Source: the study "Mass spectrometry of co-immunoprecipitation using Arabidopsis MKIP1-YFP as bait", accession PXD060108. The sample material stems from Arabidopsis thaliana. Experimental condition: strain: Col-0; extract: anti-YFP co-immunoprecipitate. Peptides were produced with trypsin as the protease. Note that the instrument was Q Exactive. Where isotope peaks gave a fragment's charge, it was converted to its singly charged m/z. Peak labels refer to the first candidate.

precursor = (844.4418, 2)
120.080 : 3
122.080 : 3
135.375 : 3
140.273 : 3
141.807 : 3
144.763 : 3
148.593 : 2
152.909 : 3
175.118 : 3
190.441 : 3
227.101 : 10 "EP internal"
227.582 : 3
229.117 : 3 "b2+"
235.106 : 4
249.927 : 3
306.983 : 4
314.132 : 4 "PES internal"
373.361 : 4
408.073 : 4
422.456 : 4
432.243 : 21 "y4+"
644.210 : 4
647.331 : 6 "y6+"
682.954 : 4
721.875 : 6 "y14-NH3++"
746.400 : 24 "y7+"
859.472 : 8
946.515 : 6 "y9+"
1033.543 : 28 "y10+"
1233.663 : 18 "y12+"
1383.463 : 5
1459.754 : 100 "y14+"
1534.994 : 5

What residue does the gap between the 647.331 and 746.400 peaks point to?
It works out to 99.069, which fits valine (V) (residue mass 99.068).

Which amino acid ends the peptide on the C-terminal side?
Lysine [K].

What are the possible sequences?
VEPESLSSIVTNPTSK
Certainty: confident, 99%